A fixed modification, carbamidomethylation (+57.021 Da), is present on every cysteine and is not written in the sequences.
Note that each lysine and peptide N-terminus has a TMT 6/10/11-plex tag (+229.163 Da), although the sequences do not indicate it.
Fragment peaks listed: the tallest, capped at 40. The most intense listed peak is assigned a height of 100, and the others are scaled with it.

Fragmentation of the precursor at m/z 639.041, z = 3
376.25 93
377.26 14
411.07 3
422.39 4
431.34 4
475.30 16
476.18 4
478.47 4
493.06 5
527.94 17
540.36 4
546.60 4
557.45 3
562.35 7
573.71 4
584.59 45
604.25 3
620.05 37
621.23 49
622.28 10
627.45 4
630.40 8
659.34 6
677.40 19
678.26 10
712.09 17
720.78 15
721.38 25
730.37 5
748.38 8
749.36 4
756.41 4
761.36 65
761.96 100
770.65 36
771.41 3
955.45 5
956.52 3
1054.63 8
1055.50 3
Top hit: TILPDGEVIADSVK
Probability: 99%
Modified residues: only the fixed ones
Formula: C80[13C]8H149N17[15N]2O27
Explained intensity: 68%
Cleavages seen: 8 of 13
Measured neutral mass: 1914.101 Da
Peak assignments:
376.25 93 y(1)
377.26 14 y(1) isotope
411.07 3 none
422.39 4 none
431.34 4 y(6)^2+
475.30 16 y(2)
476.18 4 y(2) isotope
478.47 4 b(7)^2+
493.06 5 none
527.94 17 b(8)^2+
540.36 4 none
546.60 4 none
557.45 3 b(3)
562.35 7 y(3)
573.71 4 none
584.59 45 b(9)^2+
604.25 3 none
620.05 37 b(10)^2+
621.23 49 none
622.28 10 none
627.45 4 none
630.40 8 none
659.34 6 y(4)-18
677.40 19 y(4)
678.26 10 y(4) isotope
712.09 17 b(12)-18^2+
720.78 15 none
721.38 25 b(12)^2+
730.37 5 y(5)-18
748.38 8 y(5)
749.36 4 y(5) isotope
756.41 4 none
761.36 65 b(13)-18^2+
761.96 100 none
770.65 36 b(13)^2+
771.41 3 none
955.45 5 b(7)
956.52 3 b(7) isotope
1054.63 8 b(8)
1055.50 3 b(8) isotope

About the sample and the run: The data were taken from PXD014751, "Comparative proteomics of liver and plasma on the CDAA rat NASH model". The sample under study is from Rattus norvegicus. The sample: strain: Han Wistar (RjHan:WI); time: 12 weeks on diet; diet: CDAA and CSAA animals mixed in one TMT plex. Protein cleavage by trypsin. Acquired on Orbitrap Fusion Lumos with CID. Fragments were measured at unit resolution, so match them within 0.5 m/z.